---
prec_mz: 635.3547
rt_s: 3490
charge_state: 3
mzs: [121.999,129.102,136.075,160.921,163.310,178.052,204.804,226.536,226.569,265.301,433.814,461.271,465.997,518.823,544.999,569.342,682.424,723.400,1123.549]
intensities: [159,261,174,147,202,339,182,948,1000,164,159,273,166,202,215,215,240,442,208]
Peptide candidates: {"VGGKVQIVGDDLYVTNVK": "good, 90%"}
Calculated mass: 1903.0415 Da; Mass error: +0.4 ppm; Intensity explained: 32%; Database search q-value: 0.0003; Protein match: Enolase (eno, A0ABX5QSN3); Observed mass: 1903.042 Da; Stretches of unproven order: V1-Q6, G9-L12, Y13-V14, T15-K18
Matched peaks: 129.102 a2, 136.075 Y immonium, 461.271 y4, 569.342 b6, 682.424 b7, 723.400 y6, 1123.549 y10

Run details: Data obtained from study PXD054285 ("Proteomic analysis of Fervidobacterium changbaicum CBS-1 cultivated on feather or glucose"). Organism: Fervidobacterium changbaicum. Comparative shotgun proteomics of the thermophilic bacterium Fervidobacterium changbaicum CBS-1 grown anaerobically on chicken feather or glucose as sole carbon source. Cellular proteome and exoproteome were analysed to find enzymes involved in feather keratin degradation. Experimental condition: strain: CBS-1; genome: CP026721. The digesting enzyme was trypsin. Instrument of acquisition: Orbitrap Exploris 480.